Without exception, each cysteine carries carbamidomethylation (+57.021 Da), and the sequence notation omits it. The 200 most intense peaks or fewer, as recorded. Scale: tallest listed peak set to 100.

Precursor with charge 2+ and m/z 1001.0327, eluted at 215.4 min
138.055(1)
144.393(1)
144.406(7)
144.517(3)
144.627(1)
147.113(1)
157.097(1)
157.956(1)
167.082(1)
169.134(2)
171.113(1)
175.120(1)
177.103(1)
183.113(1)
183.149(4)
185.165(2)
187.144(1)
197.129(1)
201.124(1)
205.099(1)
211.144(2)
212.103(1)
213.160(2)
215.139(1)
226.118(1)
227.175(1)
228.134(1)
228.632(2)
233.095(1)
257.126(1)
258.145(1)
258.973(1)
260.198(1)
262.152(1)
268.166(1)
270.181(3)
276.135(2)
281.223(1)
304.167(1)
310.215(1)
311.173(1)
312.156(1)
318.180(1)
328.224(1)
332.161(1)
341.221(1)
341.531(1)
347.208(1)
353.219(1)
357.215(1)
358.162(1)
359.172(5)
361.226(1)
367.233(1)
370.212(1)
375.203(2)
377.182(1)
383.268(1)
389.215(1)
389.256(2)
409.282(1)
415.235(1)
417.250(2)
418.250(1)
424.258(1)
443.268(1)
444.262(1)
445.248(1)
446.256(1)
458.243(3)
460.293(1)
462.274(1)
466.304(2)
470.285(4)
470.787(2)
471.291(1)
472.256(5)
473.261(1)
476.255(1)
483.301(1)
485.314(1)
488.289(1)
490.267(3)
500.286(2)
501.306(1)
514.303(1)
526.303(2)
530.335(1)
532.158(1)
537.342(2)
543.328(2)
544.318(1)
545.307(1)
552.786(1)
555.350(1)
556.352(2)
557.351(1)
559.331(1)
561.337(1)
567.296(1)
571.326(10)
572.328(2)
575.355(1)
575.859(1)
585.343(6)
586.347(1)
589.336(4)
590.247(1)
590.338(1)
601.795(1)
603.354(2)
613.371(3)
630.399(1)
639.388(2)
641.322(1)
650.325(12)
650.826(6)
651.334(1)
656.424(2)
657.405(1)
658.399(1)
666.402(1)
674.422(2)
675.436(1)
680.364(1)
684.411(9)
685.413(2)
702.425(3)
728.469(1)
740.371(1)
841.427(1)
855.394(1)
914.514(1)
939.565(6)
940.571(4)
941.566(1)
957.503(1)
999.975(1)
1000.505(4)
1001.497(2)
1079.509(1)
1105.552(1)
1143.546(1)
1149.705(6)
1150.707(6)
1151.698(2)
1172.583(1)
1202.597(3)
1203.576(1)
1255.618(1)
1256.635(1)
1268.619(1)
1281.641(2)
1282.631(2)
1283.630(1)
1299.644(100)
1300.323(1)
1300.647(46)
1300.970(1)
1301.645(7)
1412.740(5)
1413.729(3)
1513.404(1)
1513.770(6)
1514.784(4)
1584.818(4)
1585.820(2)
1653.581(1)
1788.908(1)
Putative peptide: LVGFATIPPTYTMSFLSR
Confidence in the match: probable
Could also be: -
PTMs: none | Mass error: +3.4 ppm | Cleavages seen: 12 of 17 | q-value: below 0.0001 | Source protein: Cytochrome P450 2A5 (Cyp2a5, P20852) | Position in protein: 477-494 | Order taken from the database: L1-V2, T10-Y11, M13-L16
Matched peaks: 157.097 (int VG); 175.120 (y1); 177.103 (int GF-28); 183.113 (int LS-18); 183.149 (int IP-28); 185.165 (a2); 187.144 (int TI-28); 197.129 (int TI-18); 201.124 (int LS); 205.099 (int GF); 211.144 (int IP); 213.160 (b2); 215.139 (int TI); 233.095 (int TM); 262.152 (y2); 270.181 (b3); 276.135 (int GFA); 304.167 (int VGF); 375.203 (int VGFA); 377.182 (int GFAT); 389.256 (a4); 417.250 (b4); 418.250 (b4+i); 460.293 (a5); 488.289 (b5); 561.337 (a6); 571.326 (b6-18); 572.328 (b6-18+i); 589.336 (b6); 590.338 (b6+i); 601.795 (y10^2); 641.322 (y11-18^2); 650.325 (y11^2); 650.826 (y11^2+i); 651.334 (y11^2+2i); 674.422 (a7); 684.411 (b7-18); 685.413 (b7-18+i); 702.425 (b7); 740.371 (y6); 841.427 (y7); 1105.552 (y9); 1202.597 (y10); 1281.641 (y11-18); 1282.631 (y11-17); 1283.630 (y11-17+i); 1299.644 (y11); 1300.647 (y11+i); 1301.645 (y11+2i); 1412.740 (y12); 1513.770 (y13); 1514.784 (y13+i); 1584.818 (y14); 1585.820 (y14+i); 1788.908 (y16)

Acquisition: Species of origin: Mus musculus. Sample conditions: material: primary hepatocytes; genotype: liver-specific Cluh knockout. Proteins were subjected to digestion with trypsin. These are HCD spectra acquired on Q Exactive.